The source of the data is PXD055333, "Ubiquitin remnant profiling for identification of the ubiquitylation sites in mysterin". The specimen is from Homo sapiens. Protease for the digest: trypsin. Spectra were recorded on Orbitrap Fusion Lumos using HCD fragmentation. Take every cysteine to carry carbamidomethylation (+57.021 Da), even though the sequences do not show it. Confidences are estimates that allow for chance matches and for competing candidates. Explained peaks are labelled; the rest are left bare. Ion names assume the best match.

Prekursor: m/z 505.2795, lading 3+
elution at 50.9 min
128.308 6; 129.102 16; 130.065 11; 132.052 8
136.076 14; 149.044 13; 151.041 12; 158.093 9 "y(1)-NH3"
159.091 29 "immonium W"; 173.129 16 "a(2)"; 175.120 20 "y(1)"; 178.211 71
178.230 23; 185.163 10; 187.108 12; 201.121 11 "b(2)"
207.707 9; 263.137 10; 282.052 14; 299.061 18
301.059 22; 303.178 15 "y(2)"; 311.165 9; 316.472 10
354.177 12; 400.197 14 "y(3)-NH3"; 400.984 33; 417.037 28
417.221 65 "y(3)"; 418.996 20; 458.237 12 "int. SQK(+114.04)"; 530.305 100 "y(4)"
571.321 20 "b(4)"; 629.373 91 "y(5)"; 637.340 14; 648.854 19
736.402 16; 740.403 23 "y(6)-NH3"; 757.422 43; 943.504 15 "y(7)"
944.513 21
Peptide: LSQK(+114.04)WQVINQR (0.99)
Chemical formula: C66H108N22O19 | Calculated mass: 1512.8161 Da | Error: +0.4 ppm | Explained intensity: 47% | Bond coverage: 7 of 10 | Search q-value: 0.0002 | Species: Homo sapiens | Observed mass: 1512.817 Da